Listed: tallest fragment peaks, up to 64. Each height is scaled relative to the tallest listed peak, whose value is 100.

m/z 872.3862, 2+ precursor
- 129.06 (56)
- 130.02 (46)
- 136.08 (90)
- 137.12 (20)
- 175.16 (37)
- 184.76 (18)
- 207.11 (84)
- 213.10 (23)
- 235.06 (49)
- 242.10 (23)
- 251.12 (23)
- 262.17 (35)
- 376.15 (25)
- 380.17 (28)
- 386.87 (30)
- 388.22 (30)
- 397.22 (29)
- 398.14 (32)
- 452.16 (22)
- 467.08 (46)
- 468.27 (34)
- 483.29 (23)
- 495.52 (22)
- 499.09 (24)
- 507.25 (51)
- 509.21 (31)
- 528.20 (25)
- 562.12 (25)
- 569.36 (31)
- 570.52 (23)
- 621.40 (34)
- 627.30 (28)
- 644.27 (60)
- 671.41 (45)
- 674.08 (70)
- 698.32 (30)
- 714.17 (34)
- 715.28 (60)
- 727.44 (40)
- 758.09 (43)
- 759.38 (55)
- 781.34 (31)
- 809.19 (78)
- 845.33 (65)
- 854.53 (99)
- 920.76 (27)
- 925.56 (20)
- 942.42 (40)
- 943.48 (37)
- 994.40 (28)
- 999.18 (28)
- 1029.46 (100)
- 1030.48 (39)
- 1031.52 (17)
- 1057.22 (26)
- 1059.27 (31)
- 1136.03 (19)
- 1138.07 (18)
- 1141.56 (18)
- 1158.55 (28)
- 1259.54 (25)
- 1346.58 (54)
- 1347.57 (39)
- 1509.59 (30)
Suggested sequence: SFYSTESVQAHMNDK, probability 99%
Mods: none
Formula: C74H110N20O27S
Calculated monoisotopic mass: 1742.7570 Da
Error: +0.5 ppm
Matched intensity: 45%
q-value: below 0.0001
Source protein: Cytoplasmic 60S subunit biogenesis factor ZNF622 (znf622.S, Q7ZYA1)
Protein positions: 308-322
Protein's organism: Xenopus laevis
Order not fixed by the main ion series: S1-F2, V8-A10, D14-K15
Fragment assignments: y1-H2O = 129.06 | Imm-Y = 136.08 | a2 = 207.11 | b2 = 235.06 | y2 = 262.17 | y3 = 376.15 | b3-H2O = 380.17 | b3 = 398.14 | b4-H2O = 467.08 | y4 = 507.25 | y5-NH3 = 627.30 | y5 = 644.27 | y12^2+ = 674.08 | y6 or b6 = 715.28 | y8 = 942.42 | y9 = 1029.46 | y9 13C = 1030.48 | y10-NH3 = 1141.56 | y10 = 1158.55 | y11 = 1259.54 | y12 = 1346.58 | y12 13C = 1347.57 | y13 = 1509.59

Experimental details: The sample under study is from Xenopus laevis. Cleaved with trypsin. Instrument: Orbitrap Fusion, HCD. Fragment masses are of low resolution, good to about 0.5 m/z.